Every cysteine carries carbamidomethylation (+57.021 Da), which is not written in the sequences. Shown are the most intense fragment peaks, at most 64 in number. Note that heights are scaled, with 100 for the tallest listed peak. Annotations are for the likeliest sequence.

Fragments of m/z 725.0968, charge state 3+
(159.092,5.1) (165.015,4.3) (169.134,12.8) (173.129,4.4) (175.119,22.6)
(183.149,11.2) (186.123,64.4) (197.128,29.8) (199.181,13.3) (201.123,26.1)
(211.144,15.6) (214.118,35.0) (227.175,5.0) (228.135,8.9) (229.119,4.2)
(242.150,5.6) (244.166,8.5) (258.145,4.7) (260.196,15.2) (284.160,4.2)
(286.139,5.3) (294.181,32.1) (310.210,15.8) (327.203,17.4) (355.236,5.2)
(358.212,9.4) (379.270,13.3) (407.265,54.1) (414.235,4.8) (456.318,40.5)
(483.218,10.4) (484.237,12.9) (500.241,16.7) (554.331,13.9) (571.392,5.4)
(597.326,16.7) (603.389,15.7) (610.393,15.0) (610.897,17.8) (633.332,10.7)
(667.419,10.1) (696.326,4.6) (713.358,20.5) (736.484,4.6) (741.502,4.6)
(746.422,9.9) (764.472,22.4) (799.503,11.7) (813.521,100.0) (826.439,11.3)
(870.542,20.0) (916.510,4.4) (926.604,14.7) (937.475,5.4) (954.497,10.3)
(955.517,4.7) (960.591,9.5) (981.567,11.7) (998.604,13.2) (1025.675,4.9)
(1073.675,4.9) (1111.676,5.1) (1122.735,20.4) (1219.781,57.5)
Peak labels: 260.196 (y2 +IK); 456.318 (y4 +PV); 603.389 (y5 +F); 813.521 (y7 +PL); 407.265 (y7++); 926.604 (y8 +I); 1025.675 (y9 +V); 1122.735 (y10 +P); 1219.781 (y11 +P); 610.393 (y11++); 214.118 (b2 +NV); 327.203 (b3 +L); 414.235 (b4 +S); 713.358 (b7 +GQN); 826.439 (b8 +L); 954.497 (b9 +Q); 696.326 (b7-NH3); 937.475 (b9-NH3); 186.123 (a2); 169.134 (int(PV-CO)); 173.129 (int(LS-CO)); 183.149 (int(IP-CO)); 197.128 (int(PV)); 201.123 (int(LS)); 211.144 (int(IP)); 228.135 (int(NL)); 242.150 (int(LQ)); 258.145 (int(LSG)); 294.181 (int(PPV)); 310.210 (int(PVI)); 358.212 (int(PLF)); 554.331 (int(PLFPV)); 667.419 (int(PVIPLF)); 610.897 (y11++ isotope)
Candidate: NVLSGQNLQPPVIPLFPVIK 99%
Mods: none
Share of listed intensity explained: 72%
Bond coverage: 13 of 19
Protein match: Rap guanine nucleotide exchange factor 2 (Rapgef2, Q8CHG7)
Residues: 855-874
Species: Mus musculus
Residues the ladder does not order: N1-V2, G5-N7, P14-L15, P17-V18, I19-K20

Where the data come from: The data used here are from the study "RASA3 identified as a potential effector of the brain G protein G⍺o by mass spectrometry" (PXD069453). The sample was sourced from Mus musculus. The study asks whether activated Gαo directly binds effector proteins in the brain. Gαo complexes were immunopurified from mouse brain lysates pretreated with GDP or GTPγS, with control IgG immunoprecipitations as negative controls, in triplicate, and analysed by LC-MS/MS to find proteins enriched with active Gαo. Recorded for this sample: material: whole brain lysate immunoprecipitate; treatment: anti-Gαo IP, GTPγS; dose: 100 µM nucleotide; extract: gel plug in-gel tryptic digest. Protein digestion was performed with trypsin. Data were collected with HCD fragmentation on Q Exactive Plus.